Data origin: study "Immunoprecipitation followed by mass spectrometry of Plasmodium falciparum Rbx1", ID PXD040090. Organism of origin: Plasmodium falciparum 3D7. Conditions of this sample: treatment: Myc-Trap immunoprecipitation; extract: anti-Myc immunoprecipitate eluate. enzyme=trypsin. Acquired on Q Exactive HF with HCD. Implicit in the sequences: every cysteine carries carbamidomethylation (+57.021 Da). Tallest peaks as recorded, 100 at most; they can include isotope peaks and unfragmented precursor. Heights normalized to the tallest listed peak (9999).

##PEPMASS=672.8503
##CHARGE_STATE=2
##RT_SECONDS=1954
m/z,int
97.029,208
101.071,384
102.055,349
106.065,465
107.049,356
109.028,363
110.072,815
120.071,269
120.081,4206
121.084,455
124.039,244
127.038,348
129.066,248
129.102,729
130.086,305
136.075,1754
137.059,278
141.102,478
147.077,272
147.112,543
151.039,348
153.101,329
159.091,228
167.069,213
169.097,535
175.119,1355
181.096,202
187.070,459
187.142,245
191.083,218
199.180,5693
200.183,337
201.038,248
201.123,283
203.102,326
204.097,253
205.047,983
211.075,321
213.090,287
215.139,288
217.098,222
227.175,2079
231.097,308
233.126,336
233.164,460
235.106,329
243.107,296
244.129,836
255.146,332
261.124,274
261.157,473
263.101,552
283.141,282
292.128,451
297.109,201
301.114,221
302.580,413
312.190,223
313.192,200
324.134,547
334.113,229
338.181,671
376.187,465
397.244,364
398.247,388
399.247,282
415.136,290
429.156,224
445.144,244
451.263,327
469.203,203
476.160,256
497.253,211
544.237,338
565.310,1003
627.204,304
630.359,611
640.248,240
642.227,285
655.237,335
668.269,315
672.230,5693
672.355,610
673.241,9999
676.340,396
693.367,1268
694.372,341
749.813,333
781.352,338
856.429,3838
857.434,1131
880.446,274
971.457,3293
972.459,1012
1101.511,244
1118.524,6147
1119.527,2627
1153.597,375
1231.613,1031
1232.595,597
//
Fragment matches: y1 at 175.119 | y2 at 338.181 | y3 at 451.263 | y4 at 565.310 | y5 at 693.367 | y6 at 856.429 | y7 at 971.457 | y8 at 1118.524 | y9 at 1231.613 | b2 at 227.175 | y5-NH3 at 676.340 | a2 at 199.180 | int LF-CO at 233.164 | int FD-CO at 235.106 | int QN at 243.107 | int LF at 261.157 | int FD at 263.101 | int YQ at 292.128 | int LFD at 376.187 | immonium Q at 101.071 | immonium F at 120.081 | immonium Y at 136.075 | immonium F 13C at 121.084 | a2 13C at 200.183 | y5 13C at 694.372 | y6 13C at 857.434 | y7 13C at 972.459 | y8 13C at 1119.527
Peptide candidates: {"ILFDYQNIYR": "99%"}
Calculated mass: 1343.6874 Da | Error: -1.0 ppm | Backbone bonds with an ion: 9 of 9 | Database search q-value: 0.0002 | Source protein: Serine/threonine protein kinase (PF3D7_1443000, Q8IL41) | Protein positions: 1098-1107 | Taxon: Plasmodium falciparum | Observed mass: 1343.686 Da